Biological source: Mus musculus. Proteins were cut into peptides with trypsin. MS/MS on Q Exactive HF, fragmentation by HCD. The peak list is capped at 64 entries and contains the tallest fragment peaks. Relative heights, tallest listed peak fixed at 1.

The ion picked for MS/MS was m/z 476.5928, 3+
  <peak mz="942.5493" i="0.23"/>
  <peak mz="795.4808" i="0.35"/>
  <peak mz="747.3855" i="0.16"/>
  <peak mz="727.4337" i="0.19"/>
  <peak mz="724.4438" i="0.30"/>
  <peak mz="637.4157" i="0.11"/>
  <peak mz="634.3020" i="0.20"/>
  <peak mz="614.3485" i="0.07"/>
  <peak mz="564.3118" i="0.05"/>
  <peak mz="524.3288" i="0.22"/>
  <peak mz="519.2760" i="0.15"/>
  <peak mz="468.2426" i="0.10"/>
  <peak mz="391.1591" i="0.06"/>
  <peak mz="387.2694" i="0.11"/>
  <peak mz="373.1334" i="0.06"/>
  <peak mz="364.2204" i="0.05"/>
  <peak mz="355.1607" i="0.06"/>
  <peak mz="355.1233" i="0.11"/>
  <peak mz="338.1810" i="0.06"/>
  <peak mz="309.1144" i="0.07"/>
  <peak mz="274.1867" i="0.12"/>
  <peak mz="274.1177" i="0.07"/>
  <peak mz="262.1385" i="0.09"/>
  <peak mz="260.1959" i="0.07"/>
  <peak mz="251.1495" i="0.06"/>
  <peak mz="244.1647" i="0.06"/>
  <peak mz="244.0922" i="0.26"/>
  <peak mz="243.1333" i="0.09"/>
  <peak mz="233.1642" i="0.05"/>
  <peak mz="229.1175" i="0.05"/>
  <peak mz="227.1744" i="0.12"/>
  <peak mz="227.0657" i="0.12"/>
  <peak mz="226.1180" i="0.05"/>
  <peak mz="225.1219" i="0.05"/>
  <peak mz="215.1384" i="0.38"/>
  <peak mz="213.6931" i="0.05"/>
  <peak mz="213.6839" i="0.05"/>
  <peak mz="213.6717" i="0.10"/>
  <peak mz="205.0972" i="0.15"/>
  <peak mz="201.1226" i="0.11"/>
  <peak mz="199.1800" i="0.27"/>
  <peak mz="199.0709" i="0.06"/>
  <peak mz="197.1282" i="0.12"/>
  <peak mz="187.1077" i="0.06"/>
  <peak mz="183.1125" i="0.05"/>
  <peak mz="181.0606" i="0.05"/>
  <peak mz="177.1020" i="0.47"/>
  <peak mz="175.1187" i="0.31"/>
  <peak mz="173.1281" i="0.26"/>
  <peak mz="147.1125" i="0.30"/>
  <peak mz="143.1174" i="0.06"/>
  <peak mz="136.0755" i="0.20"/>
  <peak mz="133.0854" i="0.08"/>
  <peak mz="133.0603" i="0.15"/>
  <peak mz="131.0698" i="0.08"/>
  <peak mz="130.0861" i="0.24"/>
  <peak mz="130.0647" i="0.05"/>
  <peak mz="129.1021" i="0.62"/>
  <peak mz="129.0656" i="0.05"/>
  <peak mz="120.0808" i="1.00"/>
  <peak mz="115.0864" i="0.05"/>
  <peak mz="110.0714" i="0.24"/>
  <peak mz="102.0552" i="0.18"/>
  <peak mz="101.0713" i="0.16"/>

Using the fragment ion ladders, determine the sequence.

The precursor at m/z 476.5928 with charge 3+ has a neutral mass of 1426.757 Da.

y series, read from the C-terminus, beginning at water plus a proton (19.018):
y1 175.1187: +156.1009 = R
y2 274.1867: +99.0680 = V
y3 387.2694: +113.0827 = L/I
y4 524.3288: +137.0594 = H
y5 637.4157: +113.0869 = L/I
y6 724.4438: +87.0281 = S
y7 795.4808: +71.0370 = A
y8 942.5493: +147.0685 = F
Subtract the last y ion from the whole peptide (MH+): 485.21 = a gap (residues unknown)

What the steps support is [485.21]FASLHLVR; they leave the rest open. Each L may be isoleucine.

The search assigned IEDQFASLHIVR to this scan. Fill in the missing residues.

485.21 Da is IEDQ, whose residues add up to 485.212.
Calculated mass 1426.757 Da; observed 1426.757 Da.

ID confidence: 99%
Peak identities:
y1: 175.1187
y2: 274.1867
y3: 387.2694
y4: 524.3288
y5: 637.4157
y6: 724.4438
y7: 795.4808
y8: 942.5493
b2: 243.1333
b2-H2O: 225.1219
a2: 215.1384
internal-SLH: 338.1810
internal-EDQ-H2O: 355.1233
internal-EDQ: 373.1334
internal-DQF: 391.1591
imm Q: 101.0713
imm E: 102.0552
imm H: 110.0714
imm F: 120.0808